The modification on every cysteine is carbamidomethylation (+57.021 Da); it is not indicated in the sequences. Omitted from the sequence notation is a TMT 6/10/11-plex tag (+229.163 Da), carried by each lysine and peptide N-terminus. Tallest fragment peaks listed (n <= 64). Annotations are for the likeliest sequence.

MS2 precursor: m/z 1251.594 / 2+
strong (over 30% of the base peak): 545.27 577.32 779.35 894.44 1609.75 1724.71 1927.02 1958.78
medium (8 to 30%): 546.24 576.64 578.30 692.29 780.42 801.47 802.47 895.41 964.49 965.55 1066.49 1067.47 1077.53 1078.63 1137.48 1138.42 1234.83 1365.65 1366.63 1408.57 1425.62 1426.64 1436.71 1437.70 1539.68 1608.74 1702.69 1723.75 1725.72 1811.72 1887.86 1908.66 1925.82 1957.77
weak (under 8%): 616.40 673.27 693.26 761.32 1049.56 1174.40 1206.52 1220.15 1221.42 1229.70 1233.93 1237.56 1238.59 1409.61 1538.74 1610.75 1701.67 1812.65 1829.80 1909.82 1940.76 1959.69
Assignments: {"577.32": "y3", "692.29": "y4", "779.35": "y5", "894.44": "y6", "1066.49": "y8", "1137.48": "y9", "1425.62": "y11", "1538.74": "y12", "1701.67": "y13", "1829.80": "y14", "1957.77": "y16", "545.27": "b3", "616.40": "b4", "673.27": "b5", "801.47": "b6", "964.49": "b7", "1077.53": "b8", "1237.56": "b9", "1365.65": "b10", "1436.71": "b11", "1608.74": "b13", "1723.75": "b14", "1925.82": "b16", "1408.57": "y11-NH3", "1811.72": "y14-H2O", "1940.76": "y16-NH3", "1049.56": "a8", "546.24": "b3 13C", "578.30": "y3 13C", "693.26": "y4 13C", "780.42": "y5 13C", "802.47": "b6 13C", "895.41": "y6 13C", "965.55": "b7 13C", "1067.47": "y8 13C", "1409.61": "y11-NH3 13C", "1812.65": "y14-H2O 13C"}
Candidates, best first:
#1 LSDAGQYLCQAGDDSN[Deamidated]SNK (prob. 0.98)
Modified residues: deamidation on N16 | Chemical formula: C97[13C]8H166N26[15N]2O40S | Matched intensity: 58% | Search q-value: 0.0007

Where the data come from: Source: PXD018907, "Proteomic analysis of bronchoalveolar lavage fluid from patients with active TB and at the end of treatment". The sample material stems from Homo sapiens. Sample details: material: bronchoalveolar lavage fluid supernatant; mixed groups: active TB pretreatment and end of treatment in one TMT set; extract: albumin and IgG depleted, C18 StageTip fractionated peptides; fraction: fraction 4. Peptides were generated by digestion with trypsin. Fragment spectra were generated by CID and measured on Orbitrap Fusion Lumos. Expect fragment mass errors of up to 0.5 m/z.